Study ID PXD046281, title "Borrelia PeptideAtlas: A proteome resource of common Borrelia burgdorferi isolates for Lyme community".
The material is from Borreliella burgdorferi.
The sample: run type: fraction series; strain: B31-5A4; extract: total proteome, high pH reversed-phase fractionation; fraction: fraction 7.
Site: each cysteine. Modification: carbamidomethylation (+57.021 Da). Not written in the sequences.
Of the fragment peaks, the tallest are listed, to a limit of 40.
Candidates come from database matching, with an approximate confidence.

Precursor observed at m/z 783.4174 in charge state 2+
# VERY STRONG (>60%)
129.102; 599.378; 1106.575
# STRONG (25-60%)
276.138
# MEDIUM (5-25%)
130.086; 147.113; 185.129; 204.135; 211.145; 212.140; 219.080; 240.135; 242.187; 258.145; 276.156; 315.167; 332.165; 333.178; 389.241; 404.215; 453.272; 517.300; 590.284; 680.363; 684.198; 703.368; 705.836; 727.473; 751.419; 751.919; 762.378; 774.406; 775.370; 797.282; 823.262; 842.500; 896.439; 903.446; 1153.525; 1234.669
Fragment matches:
| m/z | ion |
|---|---|
| 1106.575 | y10+ |
| 129.102 | y1-H2O+ |
| 204.135 | y2+ |
| 147.113 | y1+ |
| 751.919 | p-CH4SO++ isotope |
| 185.129 | b2+ |
| 404.215 | y4+ |
| 896.439 | y8+ |
| 751.419 | p-CH4SO++ |
| 1234.669 | y11+ |
| 315.167 | y3-H2O+ |
| 130.086 | y1-NH3+ |
| 680.363 | y6+ |
| 517.300 | y5+ |
| 332.165 | b3+ |
| 774.406 | p-H2O++ |
| 590.284 | int PLSEY |
| 333.178 | y3+ |
| 703.368 | int PLSEYL |
Plausible peptides:
* IAM(ox)KPLSEYLAEGK (0.99)
Mods: oxidation on M3
Calculated monoisotopic mass: 1564.8171 Da
Mass error: +2.0 ppm